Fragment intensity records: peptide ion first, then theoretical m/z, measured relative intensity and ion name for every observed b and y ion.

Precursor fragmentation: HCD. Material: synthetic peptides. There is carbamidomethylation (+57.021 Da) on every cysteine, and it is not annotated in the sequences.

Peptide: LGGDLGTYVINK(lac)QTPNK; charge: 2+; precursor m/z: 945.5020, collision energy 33
147.113 71 y1
171.113 222 b2
228.134 152 b3
261.156 176 y2
343.161 891 b4
358.208 999 y3
456.245 105 b5
459.256 484 y4
513.267 85 b6
587.315 249 y5
614.314 53 b7
774.425 14 y13^2
777.378 86 b8
787.431 322 y6
876.446 97 b9
901.474 759 y7
1014.558 954 y8
1103.573 16 b11
1113.626 698 y9
1276.690 601 y10
1303.689 22 b12
1377.737 278 y11
1434.759 682 y12
1547.843 83 y13
1662.870 18 y14

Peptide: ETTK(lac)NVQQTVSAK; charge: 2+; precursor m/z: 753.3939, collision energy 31
147.113 340 y1
218.150 245 y2
231.098 87 b2
305.182 999 y3
404.250 242 y4
501.249 23 b8^2
505.298 353 y5
532.261 54 b4
587.825 40 y10^2
633.357 272 y6
638.349 37 y11^2
646.304 30 b5
680.341 9 b12^2
745.373 170 b6
761.415 739 y7
860.484 489 y8
873.431 4 b7
974.527 791 y9
1001.490 3 b8
1174.643 111 y10
1275.690 55 y11
1288.638 10 b11

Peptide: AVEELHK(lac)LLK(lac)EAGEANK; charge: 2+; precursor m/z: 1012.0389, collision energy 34
147.113 455 y1
171.113 512 b2
261.156 488 y2
300.155 320 b3
332.193 528 y3
429.198 306 b4
518.257 402 y5
589.294 650 y6
679.341 553 b6
718.337 399 y7
879.457 733 b7
918.453 430 y8
992.541 999 b8
1031.537 464 y9
1105.625 692 b9
1144.621 508 y10
1305.741 425 b10
1344.737 362 y11
1434.784 208 b11
1481.796 368 y12
1505.821 196 b12
1594.880 229 y13

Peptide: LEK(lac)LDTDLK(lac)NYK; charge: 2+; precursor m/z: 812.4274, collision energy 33
147.113 165 y1
243.134 188 b2
310.176 107 y2
424.219 334 y3
443.250 748 b3
556.334 32 b4
624.335 245 y4
691.364 72 y10^2
737.419 215 y5
852.446 212 y6
953.494 320 y7
1068.521 999 y8
1181.605 659 y9
1381.721 250 y10